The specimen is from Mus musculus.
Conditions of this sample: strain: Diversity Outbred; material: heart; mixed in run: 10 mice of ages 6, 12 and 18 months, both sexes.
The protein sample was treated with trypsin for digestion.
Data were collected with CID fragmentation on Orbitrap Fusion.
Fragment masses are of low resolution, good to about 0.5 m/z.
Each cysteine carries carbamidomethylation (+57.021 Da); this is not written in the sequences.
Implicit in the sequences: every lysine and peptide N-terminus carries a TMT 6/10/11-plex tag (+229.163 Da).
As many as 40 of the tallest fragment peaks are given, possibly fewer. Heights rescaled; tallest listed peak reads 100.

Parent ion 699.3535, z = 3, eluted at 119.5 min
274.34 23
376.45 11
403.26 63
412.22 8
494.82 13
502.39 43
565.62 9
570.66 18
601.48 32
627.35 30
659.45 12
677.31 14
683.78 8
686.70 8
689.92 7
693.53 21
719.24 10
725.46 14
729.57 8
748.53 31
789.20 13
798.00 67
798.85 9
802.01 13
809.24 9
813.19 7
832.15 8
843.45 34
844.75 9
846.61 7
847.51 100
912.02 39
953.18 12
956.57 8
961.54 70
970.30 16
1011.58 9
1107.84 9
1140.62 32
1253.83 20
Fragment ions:
  274.34 y2
  403.26 y3
  502.39 y4
  601.48 y5
  729.57 y6
  843.45 y7
  956.57 y8
  1011.58 b7
  1140.62 b8
  570.66 b8(2+)
  1253.83 b9
  627.35 b9(2+)
  748.53 b11(2+)
  798.00 b12(2+)
  847.51 b13(2+)
  912.02 b14(2+)
  961.54 b15(2+)
  789.20 b12-H2O(2+)
  693.53 precursor-H2O(3+)
Candidates:
1. MGLDYSDEINQVVEVR [0.99]
Modifications: only the fixed ones; Molecular formula: C87[13C]4H147N22[15N]O31S; Calculated monoisotopic mass: 2095.0459 Da; Explained intensity: 76%; Bond coverage: 9 of 15; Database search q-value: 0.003; Stretches of unproven order: M1-D7